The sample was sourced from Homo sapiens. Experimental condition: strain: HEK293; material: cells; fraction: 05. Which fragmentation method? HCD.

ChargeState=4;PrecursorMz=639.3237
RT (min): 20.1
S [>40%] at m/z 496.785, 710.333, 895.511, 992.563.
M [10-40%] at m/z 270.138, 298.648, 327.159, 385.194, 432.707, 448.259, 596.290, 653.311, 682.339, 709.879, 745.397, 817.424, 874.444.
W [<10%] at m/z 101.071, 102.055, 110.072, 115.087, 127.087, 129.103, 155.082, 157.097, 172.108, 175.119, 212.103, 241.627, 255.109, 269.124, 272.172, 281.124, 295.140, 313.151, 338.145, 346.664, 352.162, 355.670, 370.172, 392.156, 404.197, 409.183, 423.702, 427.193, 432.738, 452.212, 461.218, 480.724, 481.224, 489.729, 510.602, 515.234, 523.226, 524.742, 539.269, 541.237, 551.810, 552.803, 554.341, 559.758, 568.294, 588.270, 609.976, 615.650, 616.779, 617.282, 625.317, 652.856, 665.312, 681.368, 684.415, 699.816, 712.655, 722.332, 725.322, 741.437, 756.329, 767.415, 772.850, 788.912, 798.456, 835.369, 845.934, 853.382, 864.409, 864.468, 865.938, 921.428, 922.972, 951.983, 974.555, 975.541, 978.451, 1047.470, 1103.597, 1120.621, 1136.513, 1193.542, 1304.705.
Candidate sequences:
1. RGGGGPGGGGPGGGSAGGPSQPPGGGGPGIRK	99%
Calculated mass: 2553.2545 Da
Backbone bonds with an ion: 20 of 31
Protein's organism: Homo sapiens
Measured neutral mass: 2553.266 Da
Order not fixed by the main ion series: R1-G5, P19-S20, G26-K32
Ion assignments: y7 684.42, y8 741.44, y9 798.46, y10 895.51, y10 2+ 448.26, y11 992.56, y11 2+ 496.79, y12 1120.62, y14 1304.71, y14 2+ 652.86, y15 2+ 681.37, y16 2+ 709.88, y17 2+ 745.40, y18 2+ 788.91, y19 2+ 817.42, y20 2+ 845.93, y21 2+ 874.44, y22 2+ 922.97, y22 3+ 615.65, b5 385.19, b6 2+ 241.63, b7 539.27, b7 2+ 270.14, b8 596.29, b8 2+ 298.65, b9 653.31, b9 2+ 327.16, b10 710.33, b10 2+ 355.67, b11 2+ 404.20, b12 864.41, b12 2+ 432.71, b13 921.43, b13 2+ 461.22, b14 978.45, b14 2+ 489.73, b16 1136.51, b17 1193.54, y1-H2O 129.10, y11-NH3 975.54, y12-NH3 1103.60, y21-NH3 2+ 865.94, b10-H2O 2+ 346.66, b12-H2O 2+ 423.70, b13-H2O 2+ 452.21, b14-H2O 2+ 480.72, b15-H2O 1047.47, b16-H2O 2+ 559.76, b17-H2O 2+ 588.27, b18-H2O 2+ 616.78, b19-H2O 2+ 665.31, b21-H2O 2+ 772.85, a8 568.29, a9 625.32, a10 682.34, int GP-CO 127.09, int GP 155.08, int GGP 212.10, int GGGP 269.12, int PSQ-H2O 295.14, int PSQ 313.15, int GPSQ 370.17, int PGGGSA 427.19, imm. Q 101.07, b18-H2O 2+ isotope 617.28